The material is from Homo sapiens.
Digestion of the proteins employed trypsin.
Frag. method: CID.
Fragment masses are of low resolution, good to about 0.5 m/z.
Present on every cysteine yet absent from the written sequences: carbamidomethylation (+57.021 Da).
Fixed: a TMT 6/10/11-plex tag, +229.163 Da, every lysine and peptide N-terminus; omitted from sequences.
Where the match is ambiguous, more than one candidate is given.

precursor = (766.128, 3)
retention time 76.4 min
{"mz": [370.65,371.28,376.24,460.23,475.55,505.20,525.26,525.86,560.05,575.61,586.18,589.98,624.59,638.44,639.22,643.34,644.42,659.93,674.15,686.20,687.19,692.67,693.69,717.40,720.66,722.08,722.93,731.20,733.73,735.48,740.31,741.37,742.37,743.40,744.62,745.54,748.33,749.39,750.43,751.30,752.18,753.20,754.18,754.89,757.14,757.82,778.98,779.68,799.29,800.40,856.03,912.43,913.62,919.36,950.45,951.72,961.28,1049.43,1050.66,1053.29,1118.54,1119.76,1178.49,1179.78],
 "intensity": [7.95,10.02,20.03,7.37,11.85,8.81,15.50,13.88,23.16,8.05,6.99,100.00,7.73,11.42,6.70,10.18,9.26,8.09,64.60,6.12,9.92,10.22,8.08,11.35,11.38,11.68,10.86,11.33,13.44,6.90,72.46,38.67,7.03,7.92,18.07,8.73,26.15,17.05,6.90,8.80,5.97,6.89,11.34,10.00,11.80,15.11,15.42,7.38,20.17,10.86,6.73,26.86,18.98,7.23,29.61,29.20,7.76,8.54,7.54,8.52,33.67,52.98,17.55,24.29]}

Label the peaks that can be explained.
* 376.24 = y1
* 586.18 = y3
* 643.34 = y4
* 740.31 = y5
* 370.65 = y5++
* 950.45 = y7
* 1118.54 = y9
* 560.05 = y9++
* 692.67 = y11++
* 460.23 = b2
* 686.20 = b4
* 799.29 = b5
* 912.43 = b6
* 1049.43 = b7
* 525.26 = b7++
* 1178.49 = b8
* 589.98 = b8++
* 638.44 = b9++
* 674.15 = b10++
* 778.98 = b12++
* 856.03 = b14++
* 741.37 = y5 13C
* 800.40 = b5 13C
* 913.62 = b6 13C

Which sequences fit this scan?
DDILIIHEPAPLPGPLK
Estimated probability: 0.99

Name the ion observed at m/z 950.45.
That's y7 at m/z 950.45, in other words the last 7 residues (PLPGPLK), charge 1+.

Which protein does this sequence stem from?
UPF0606 protein KIAA1549 (KIAA1549, Q9HCM3), residues 1366 to 1382.

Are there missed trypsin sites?
Zero missed sites.

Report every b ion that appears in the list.
b2, b4, b5, b6, b7, b8, b9, b10, b12 and b14.